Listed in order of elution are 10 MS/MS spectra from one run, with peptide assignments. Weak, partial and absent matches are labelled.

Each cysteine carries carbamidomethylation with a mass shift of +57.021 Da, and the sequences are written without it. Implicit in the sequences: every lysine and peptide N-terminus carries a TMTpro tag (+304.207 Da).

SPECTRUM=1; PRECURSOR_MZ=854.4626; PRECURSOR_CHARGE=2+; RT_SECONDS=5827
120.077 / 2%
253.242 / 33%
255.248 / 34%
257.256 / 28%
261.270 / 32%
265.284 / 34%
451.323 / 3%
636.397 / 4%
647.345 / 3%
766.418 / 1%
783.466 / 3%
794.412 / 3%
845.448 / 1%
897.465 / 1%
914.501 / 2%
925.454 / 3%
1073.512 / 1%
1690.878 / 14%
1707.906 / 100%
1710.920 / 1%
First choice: NNNFMFGQK
Posterior probability: 90%
Modified residues: only the fixed ones
Elemental formula: C64[13C]14H120N16[15N]4O20S
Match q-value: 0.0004
Matched peaks: 451.323 -> y1, 636.397 -> y3, 647.345 -> b3, 766.418 -> a4, 783.466 -> y4, 794.412 -> b4, 845.448 -> prec-18^2, 897.465 -> y5-17, 914.501 -> y5, 925.454 -> b5, 1707.906 -> prec

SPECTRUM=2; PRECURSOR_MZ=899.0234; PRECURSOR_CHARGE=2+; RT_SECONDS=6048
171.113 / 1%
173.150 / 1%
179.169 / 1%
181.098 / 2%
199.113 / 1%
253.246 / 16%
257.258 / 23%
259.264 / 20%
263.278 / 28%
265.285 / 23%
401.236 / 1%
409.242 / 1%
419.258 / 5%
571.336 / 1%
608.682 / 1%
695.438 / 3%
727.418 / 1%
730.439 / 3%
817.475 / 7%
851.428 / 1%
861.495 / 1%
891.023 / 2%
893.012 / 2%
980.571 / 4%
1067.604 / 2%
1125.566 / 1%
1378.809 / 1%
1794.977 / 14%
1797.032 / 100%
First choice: NPTLSPSTPFK
Posterior probability: 85%
Modified residues: only the fixed ones
Elemental formula: C70[13C]14H135N15[15N]4O23
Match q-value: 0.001
Matched peaks: 419.258 -> b1, 695.438 -> y3, 730.439 -> b4, 817.475 -> b5, 980.571 -> y6, 1067.604 -> y7, 1378.809 -> y10, 1797.032 -> prec

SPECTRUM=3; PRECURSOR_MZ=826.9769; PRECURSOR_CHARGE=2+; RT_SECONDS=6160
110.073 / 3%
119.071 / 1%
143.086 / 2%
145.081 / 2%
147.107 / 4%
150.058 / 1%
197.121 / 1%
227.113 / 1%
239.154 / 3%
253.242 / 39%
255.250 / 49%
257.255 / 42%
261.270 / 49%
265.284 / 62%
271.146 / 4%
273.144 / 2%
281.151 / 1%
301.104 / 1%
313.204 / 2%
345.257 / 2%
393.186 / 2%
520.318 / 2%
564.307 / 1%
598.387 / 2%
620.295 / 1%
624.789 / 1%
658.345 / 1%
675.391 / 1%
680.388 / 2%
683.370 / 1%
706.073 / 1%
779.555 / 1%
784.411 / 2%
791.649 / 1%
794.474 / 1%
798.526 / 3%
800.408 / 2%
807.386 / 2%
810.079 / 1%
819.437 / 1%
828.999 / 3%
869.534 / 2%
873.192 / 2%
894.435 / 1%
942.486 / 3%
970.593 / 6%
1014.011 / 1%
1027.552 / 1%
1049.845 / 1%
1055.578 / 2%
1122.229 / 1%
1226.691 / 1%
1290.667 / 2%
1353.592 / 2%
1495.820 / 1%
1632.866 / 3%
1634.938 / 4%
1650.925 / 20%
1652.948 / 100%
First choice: SQYTASIFK
Posterior probability: 35%
Matched peaks: 598.387 -> y2, 683.370 -> b3, 784.411 -> b4, 869.534 -> y5, 942.486 -> b6, 970.593 -> y6, 1055.578 -> b7, 1652.948 -> prec

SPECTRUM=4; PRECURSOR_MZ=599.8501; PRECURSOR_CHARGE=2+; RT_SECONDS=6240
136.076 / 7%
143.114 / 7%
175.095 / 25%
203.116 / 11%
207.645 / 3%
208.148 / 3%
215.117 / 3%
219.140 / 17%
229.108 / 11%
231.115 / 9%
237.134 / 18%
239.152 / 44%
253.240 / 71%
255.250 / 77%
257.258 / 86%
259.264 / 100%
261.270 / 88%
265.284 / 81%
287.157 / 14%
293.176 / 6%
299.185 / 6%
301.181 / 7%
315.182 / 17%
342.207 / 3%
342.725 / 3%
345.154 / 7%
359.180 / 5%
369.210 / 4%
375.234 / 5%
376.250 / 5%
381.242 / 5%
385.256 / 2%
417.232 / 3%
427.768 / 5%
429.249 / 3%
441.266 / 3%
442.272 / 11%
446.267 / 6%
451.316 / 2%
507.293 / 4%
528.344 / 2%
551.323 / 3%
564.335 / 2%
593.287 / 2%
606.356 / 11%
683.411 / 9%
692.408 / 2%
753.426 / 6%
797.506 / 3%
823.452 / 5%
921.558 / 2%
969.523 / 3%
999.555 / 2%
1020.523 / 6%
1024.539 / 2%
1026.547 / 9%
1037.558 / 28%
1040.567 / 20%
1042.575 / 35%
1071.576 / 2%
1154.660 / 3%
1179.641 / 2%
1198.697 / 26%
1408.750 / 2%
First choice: AMVFLGTR
Posterior probability: 35%
Matched peaks: 315.182 -> y3-18, 376.250 -> b1, 429.249 -> y4-17, 446.267 -> y4, 507.293 -> b2, 606.356 -> b3, 692.408 -> y6, 753.426 -> b4, 823.452 -> y7, 1198.697 -> prec

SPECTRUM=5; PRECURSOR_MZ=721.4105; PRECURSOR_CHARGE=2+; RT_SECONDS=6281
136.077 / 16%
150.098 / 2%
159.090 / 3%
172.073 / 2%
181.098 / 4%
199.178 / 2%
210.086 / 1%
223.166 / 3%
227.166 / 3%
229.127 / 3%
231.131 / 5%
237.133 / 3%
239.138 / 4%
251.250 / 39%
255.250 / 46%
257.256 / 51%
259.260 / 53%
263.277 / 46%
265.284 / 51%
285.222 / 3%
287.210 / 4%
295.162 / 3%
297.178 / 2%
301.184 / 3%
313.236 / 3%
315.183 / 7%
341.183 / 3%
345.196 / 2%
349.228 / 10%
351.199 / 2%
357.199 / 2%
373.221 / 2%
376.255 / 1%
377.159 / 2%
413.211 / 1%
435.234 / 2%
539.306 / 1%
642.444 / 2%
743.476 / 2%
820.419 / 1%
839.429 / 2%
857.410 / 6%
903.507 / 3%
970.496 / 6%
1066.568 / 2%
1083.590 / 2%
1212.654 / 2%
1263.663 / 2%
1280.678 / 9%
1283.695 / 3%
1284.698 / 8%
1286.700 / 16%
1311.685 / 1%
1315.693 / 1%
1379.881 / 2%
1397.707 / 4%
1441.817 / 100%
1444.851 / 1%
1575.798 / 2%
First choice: AYCTGLLLAR
Posterior probability: 85%
Modified residues: only the fixed ones
Elemental formula: C58[13C]7H109N15[15N]2O17S
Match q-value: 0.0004
Matched peaks: 136.077 -> Imm-Y, 229.127 -> y2-17, 376.255 -> b1, 539.306 -> b2, 743.476 -> y7, 857.410 -> b5, 903.507 -> y8, 970.496 -> b6, 1066.568 -> y9, 1083.590 -> b7, 1441.817 -> prec

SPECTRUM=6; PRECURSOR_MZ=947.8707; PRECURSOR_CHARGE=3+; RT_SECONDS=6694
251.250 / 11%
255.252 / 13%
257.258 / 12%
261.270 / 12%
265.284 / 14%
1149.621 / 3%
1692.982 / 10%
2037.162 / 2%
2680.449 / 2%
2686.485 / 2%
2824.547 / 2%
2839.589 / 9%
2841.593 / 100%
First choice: SVANEPSSALKPAGYYFK
Posterior probability: 60%
Matched peaks: 1149.621 -> y7, 1692.982 -> b11, 2037.162 -> y13, 2841.593 -> prec

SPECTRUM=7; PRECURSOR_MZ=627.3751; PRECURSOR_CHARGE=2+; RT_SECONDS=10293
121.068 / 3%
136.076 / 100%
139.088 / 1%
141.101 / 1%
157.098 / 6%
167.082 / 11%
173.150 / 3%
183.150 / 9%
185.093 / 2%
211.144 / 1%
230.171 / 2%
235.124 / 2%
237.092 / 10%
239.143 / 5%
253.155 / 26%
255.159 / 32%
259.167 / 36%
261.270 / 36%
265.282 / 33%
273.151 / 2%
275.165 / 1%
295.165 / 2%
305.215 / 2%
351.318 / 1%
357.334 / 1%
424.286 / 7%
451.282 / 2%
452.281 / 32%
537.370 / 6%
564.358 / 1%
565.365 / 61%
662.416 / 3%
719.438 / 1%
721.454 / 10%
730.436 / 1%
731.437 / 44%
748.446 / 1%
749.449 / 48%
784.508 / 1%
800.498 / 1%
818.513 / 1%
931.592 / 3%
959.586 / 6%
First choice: FLPSPLYL
Posterior probability: 95%
Modified residues: only the fixed ones
Elemental formula: C57[13C]7H97N9[15N]2O14
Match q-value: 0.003
Matched peaks: 136.076 -> Imm-Y, 157.098 -> PS-28 internal, 167.082 -> PS-18 internal, 183.150 -> LP-28 internal, 185.093 -> PS internal, 211.144 -> LP internal, 295.165 -> y2, 305.215 -> tag ion, 424.286 -> a1, 452.281 -> b1, 537.370 -> a2, 565.365 -> b2, 662.416 -> b3, 721.454 -> a4, 731.437 -> b4-18, 749.449 -> b4, 931.592 -> a6, 959.586 -> b6

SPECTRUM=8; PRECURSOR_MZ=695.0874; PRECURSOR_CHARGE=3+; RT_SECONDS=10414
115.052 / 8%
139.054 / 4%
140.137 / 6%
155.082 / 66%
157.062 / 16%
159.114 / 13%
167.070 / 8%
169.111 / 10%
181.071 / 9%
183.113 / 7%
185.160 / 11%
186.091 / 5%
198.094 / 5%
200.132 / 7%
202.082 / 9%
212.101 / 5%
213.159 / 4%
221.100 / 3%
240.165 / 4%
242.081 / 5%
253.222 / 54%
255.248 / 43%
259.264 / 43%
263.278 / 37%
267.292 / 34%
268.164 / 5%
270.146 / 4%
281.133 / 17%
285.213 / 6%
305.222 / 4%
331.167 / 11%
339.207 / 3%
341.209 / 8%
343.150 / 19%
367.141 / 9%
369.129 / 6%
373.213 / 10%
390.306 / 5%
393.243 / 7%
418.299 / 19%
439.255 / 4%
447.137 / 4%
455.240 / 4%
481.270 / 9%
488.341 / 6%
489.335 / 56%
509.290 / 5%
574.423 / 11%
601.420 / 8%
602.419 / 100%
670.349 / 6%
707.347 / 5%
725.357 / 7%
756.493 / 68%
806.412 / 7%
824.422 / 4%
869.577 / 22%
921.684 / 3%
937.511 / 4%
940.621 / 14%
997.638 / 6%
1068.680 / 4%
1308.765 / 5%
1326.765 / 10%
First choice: IAIPGLAGAGNSVLLVSNL
Posterior probability: 99%
Modified residues: only the fixed ones
Elemental formula: C88[13C]7H164N22[15N]2O27
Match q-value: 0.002
Matched peaks: 268.164 -> IPG internal, 390.306 -> a1, 418.299 -> b1, 489.335 -> b2, 574.423 -> a3, 602.419 -> b3, 756.493 -> b5, 869.577 -> b6, 940.621 -> b7, 997.638 -> b8, 1068.680 -> b9, 1308.765 -> b12-18, 1326.765 -> b12

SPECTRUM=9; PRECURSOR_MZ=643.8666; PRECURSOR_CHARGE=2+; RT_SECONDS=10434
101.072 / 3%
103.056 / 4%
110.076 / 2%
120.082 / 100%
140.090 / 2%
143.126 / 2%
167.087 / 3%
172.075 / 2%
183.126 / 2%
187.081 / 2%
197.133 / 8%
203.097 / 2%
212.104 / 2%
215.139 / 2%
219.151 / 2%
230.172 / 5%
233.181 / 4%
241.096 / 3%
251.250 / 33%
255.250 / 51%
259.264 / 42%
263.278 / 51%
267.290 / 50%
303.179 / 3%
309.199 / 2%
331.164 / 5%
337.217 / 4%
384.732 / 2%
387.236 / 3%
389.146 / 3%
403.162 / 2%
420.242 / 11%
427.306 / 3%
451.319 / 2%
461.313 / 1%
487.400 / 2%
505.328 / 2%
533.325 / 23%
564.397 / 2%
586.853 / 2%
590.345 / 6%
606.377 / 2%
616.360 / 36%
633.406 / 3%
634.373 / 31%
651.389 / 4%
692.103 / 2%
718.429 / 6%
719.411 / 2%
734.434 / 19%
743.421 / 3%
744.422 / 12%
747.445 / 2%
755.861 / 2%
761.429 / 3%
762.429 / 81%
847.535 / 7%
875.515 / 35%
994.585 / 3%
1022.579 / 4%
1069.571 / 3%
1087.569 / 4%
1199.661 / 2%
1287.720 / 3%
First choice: DLTQLFVF
Posterior probability: 95%
Modified residues: only the fixed ones
Elemental formula: C56[13C]7H96N10[15N]2O16
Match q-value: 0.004
Matched peaks: 101.072 -> Imm-Q, 120.082 -> Imm-F, 215.139 -> LT internal, 420.242 -> b1, 505.328 -> a2, 533.325 -> b2, 606.377 -> a3, 616.360 -> b3-18, 634.373 -> b3, 734.434 -> a4, 744.422 -> b4-18, 762.429 -> b4, 875.515 -> b5, 994.585 -> a6, 1022.579 -> b6

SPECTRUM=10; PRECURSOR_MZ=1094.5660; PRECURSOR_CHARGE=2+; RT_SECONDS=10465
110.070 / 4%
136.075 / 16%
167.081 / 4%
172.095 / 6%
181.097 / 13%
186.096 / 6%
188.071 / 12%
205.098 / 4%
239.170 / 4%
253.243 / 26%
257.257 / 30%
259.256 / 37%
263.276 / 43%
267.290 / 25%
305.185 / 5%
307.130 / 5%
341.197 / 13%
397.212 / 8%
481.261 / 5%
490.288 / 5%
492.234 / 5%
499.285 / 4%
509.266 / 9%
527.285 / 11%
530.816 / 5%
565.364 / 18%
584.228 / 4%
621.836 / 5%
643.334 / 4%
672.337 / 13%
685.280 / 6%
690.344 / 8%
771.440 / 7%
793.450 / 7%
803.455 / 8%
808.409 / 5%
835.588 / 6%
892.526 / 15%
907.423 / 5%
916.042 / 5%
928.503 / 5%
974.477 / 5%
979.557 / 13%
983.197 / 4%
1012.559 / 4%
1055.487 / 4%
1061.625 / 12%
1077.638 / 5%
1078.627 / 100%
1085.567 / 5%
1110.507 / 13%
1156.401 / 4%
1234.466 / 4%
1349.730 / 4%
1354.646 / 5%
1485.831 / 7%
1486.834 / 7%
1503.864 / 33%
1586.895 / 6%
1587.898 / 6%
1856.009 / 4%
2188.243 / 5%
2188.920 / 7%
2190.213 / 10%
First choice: LFPMVSVPTNLTYSEW
Posterior probability: 99%
Modified residues: only the fixed ones
Elemental formula: C97[13C]7H155N19[15N]2O28S
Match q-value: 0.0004
Matched peaks: 136.075 -> Imm-Y, 205.098 -> y1, 565.364 -> b2, 584.228 -> y4, 685.280 -> y5, 690.344 -> PTNLTY internal, 793.450 -> b4, 892.526 -> b5, 979.557 -> b6, 1078.627 -> b7, 1085.567 -> prec-18^2, 1110.507 -> y9, 1485.831 -> b11-18, 1486.834 -> b11-17, 1503.864 -> b11, 1586.895 -> b12-18, 1587.898 -> b12-18 M+1

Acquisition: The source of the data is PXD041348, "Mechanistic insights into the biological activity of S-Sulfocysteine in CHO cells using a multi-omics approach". The biological source of the sample is Cricetulus griseus. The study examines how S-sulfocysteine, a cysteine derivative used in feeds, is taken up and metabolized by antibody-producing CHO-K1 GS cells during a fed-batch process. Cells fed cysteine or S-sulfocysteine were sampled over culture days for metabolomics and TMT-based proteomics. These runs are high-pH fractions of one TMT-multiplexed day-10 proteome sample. The sample: run type: fraction series; strain: CHO-K1 GS; material: cells; extract: tryptic peptides, high pH reversed-phase fraction; fraction: fraction 4. Proteolysis: trypsin. For these measurements the instrument was timsTOF Pro.